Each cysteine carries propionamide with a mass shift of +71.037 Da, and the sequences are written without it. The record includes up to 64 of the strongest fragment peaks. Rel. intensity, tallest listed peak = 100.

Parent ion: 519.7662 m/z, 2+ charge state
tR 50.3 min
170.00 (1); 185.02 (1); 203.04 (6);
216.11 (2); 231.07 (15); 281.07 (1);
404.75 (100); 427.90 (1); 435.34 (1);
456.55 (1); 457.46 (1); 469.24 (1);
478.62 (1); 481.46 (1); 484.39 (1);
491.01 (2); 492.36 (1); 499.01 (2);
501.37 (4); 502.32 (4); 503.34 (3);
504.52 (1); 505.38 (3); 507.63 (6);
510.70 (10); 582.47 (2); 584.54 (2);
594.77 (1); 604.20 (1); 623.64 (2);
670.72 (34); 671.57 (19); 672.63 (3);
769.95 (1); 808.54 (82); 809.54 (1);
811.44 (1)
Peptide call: TEPEFLFR (very strong)
Modifications: none
Molecular formula: C49H71N11O14
Theoretical neutral mass: 1037.5182 Da
Precursor mass error: -0.3 ppm
Intensity explained: 68%
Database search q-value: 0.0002
Order not fixed by the main ion series: T1-E2, P3-E4, F5-R8
Annotated peaks:
mz,ion
582.47,y4
808.54,y6
404.75,y6^2
231.07,b2
203.04,a2
510.70,precursor-H2O^2
809.54,y6 13C

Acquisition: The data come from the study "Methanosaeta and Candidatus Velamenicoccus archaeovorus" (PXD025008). Sample details: run type: fraction series; organism: Methanosaeta and Candidatus Velamenicoccus archaeovorus (enrichment culture); material: cells; medium: methanogenic medium with limonene as carbon source; extract: 10 000 S pellet (10kS cells); fraction: gel slice 02. Proteolysis: trypsin. The spectra come from LTQ Orbitrap Velos, and fragmentation was by CID. Low-resolution MS/MS; allow 0.5 m/z on fragment masses.